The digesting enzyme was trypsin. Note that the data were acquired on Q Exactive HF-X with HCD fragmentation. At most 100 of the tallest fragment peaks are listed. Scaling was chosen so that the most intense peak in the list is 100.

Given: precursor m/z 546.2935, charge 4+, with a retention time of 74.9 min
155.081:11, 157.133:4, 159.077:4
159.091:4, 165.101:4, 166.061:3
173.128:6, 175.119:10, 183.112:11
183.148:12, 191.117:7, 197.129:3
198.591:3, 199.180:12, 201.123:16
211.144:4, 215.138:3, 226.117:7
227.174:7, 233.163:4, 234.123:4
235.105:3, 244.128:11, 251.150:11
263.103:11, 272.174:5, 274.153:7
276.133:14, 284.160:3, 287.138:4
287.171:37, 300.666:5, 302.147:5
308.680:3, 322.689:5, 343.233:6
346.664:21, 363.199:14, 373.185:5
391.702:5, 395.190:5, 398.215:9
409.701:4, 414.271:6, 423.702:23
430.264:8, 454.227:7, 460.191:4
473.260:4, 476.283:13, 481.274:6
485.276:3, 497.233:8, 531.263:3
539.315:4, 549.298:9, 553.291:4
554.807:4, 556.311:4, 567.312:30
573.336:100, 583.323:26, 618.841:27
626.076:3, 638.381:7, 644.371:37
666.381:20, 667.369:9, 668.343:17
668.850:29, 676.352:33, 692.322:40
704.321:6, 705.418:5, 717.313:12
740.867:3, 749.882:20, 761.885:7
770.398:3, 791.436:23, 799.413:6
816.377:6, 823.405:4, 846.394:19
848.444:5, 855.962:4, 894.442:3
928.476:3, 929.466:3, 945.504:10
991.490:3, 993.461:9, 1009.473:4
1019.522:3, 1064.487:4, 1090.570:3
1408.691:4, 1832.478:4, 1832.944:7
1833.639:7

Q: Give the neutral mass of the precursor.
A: From (m/z − 1.00728) × 4 we get 2181.145 Da.

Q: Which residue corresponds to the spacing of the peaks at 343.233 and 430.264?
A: The difference is 87.031, which corresponds to serine (S), residue mass 87.032.

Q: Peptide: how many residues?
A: Residues: 19.

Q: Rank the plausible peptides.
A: EVDKIVFDAGFFRVESPVK
P(correct): 99%

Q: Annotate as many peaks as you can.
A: a2 201.123; internal-AGF 276.133; b5-H2O++ 284.160; y3 343.233; y4 430.264; b4-H2O 454.227; y8++ 481.274; y9++ 554.807; b5-H2O 567.312; y10++ 583.323; y11++ 618.841; b6-H2O 666.381; b6-NH3 667.369; y12++ 676.352; y13++ 749.882; y14++ 799.413; y15++ 855.962; b8-H2O 928.476; b8-NH3 929.466